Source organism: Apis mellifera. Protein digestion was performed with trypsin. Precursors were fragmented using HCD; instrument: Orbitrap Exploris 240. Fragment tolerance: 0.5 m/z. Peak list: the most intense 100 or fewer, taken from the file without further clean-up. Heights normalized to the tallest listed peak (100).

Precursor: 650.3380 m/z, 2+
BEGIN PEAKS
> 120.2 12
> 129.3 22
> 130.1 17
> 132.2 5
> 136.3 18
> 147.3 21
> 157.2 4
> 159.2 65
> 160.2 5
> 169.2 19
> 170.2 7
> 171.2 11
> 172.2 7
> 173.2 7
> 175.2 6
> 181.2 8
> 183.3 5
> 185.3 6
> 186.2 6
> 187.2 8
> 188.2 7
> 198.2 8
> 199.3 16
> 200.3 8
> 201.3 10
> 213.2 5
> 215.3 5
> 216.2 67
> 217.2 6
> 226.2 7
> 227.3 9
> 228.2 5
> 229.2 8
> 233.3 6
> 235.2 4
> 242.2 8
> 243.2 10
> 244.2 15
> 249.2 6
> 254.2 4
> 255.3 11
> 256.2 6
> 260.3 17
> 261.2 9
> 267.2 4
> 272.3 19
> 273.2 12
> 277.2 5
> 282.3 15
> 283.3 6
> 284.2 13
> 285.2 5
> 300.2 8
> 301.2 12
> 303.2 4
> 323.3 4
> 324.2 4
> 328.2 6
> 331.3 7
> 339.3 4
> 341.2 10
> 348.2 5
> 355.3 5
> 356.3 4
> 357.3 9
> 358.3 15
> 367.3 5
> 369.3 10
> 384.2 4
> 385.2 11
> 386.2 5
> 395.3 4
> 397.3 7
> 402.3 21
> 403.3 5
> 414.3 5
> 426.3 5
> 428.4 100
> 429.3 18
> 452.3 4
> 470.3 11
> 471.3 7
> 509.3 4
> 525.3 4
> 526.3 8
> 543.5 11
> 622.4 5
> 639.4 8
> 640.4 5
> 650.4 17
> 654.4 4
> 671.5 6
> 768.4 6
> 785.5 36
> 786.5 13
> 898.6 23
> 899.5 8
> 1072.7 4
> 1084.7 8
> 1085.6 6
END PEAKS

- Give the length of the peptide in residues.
  Number of residues: 11.

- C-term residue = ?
  Lysine, symbol K.

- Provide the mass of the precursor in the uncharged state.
  1298.661 Da, obtained as 2 × (m/z − 1.00728).

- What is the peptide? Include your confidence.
  TNWINQDPAIK
Probability correct: 99%

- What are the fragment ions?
  147.3 y1, 260.3 y2, 331.3 y3, 428.4 y4, 543.5 y5, 272.3 y5^2+, 671.5 y6, 785.5 y7, 898.6 y8, 1084.7 y9, 216.2 b2, 402.3 b3, 129.3 y1-H2O, 242.2 y2-H2O, 243.2 y2-NH3, 525.3 y5-H2O, 654.4 y6-NH3, 768.4 y7-NH3, 198.2 b2-H2O, 199.3 b2-NH3, 385.2 b3-NH3, 159.2 immonium W, 403.3 b3 iso1, 429.3 y4 iso1, 786.5 y7 iso1, 899.5 y8 iso1, 1085.6 y9 iso1

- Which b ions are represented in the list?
  b2 and b3.

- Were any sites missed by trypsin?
  No.

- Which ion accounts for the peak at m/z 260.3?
  That peak, m/z 260.3, is y2: the last 2 residues (IK), charge 1+.